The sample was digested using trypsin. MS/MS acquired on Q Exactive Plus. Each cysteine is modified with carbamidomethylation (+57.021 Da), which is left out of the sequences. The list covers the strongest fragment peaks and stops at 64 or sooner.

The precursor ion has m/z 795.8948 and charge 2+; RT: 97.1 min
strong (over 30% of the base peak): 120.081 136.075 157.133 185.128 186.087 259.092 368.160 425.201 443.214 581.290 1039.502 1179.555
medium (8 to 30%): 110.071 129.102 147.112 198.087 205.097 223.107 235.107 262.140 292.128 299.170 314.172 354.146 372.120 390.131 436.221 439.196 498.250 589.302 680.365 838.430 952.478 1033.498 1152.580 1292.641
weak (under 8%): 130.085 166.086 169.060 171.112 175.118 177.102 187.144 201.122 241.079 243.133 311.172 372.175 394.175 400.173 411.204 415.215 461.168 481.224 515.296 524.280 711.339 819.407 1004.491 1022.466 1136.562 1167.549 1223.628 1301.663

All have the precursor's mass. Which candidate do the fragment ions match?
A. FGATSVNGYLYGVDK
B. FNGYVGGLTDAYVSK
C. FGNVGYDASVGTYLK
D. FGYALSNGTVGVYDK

Candidate D, FGYALSNGTVGVYDK. How many b and y ions does each candidate match? 4 for A, 1 for B, 2 for C and 13 for D.

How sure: very high, 99%
What each peak is:
120.081: imm F
129.102: y1-H2O
130.085: y1-NH3
136.075: imm Y
147.112: y1
157.133: AL-CO internal
177.102: a2
185.128: AL internal
201.122: LS internal
205.097: b2
235.107: YA internal
262.140: y2
292.128: GYA internal
368.160: b3
411.204: y8-NH3²⁺
425.201: y3
439.196: b4
581.290: y5
680.365: y6
838.430: y8
952.478: y9
1022.466: y10-NH3
1039.502: y10
1152.580: y11
1223.628: y12